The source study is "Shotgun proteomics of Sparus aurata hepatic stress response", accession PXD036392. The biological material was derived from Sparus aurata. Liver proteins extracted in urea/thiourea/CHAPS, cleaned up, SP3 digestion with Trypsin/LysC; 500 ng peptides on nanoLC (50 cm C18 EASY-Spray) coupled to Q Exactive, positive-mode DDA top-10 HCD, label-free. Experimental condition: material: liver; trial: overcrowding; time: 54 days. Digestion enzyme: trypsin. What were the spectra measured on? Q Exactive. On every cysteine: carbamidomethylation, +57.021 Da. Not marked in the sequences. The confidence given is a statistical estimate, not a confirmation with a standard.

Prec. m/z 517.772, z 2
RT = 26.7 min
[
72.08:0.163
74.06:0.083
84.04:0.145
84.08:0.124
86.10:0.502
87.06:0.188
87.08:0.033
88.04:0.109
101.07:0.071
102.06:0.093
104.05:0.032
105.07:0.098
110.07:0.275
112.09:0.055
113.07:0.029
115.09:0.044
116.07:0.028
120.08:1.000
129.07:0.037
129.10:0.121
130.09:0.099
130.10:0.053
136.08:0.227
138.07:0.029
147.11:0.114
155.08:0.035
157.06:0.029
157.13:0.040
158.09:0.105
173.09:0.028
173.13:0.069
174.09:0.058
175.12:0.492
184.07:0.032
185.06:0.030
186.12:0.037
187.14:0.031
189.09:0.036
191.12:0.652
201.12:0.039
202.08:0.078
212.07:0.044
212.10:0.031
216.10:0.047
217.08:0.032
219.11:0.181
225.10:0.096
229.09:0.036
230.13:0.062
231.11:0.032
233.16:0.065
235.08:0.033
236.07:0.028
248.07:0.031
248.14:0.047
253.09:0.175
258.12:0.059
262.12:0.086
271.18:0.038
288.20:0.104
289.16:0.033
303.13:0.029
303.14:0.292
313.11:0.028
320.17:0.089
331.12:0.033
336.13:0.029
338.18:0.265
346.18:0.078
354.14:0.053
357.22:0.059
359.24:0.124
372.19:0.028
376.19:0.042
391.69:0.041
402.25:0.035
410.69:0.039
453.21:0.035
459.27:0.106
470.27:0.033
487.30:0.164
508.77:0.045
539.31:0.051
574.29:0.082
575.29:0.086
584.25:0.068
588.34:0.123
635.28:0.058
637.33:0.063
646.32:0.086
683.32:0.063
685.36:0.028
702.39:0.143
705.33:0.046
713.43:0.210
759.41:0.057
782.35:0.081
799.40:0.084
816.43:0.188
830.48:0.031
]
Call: AFNNTQAIR
Probability: 99%
Cleavages seen: 7 of 8 | Source protein: Cytochrome P450 2K1-like (LOC115575209, A0A671X131) | Position in protein: 179-187 | Species: Sparus aurata
Peak identities: immonium F at 120.08; a2 at 191.12; immonium L/I at 86.10; y1 at 175.12; y7 at 816.43; immonium N at 87.06; b2 at 219.11; y4 at 487.30; immonium Q-17 at 84.04; y6 at 702.39; y3 at 359.24; y5 at 588.34; y1-17 at 158.09; y2 at 288.20; int FN at 262.12; y7-17 at 799.40; immonium T at 74.06; immonium Q at 101.07; immonium R-17 at 112.09; int NT at 216.10; parent-18^2 at 508.77; y2-17 at 271.18; int NN at 229.09; y4-17 at 470.27; y6-17 at 685.36
Probably co-isolated: DTHVMDYR, 2+, precursor 518.73. Ions: b2 at 217.08; y2 at 338.18; b3 at 354.14; b4 at 453.21; b5 at 584.25; y5 at 683.32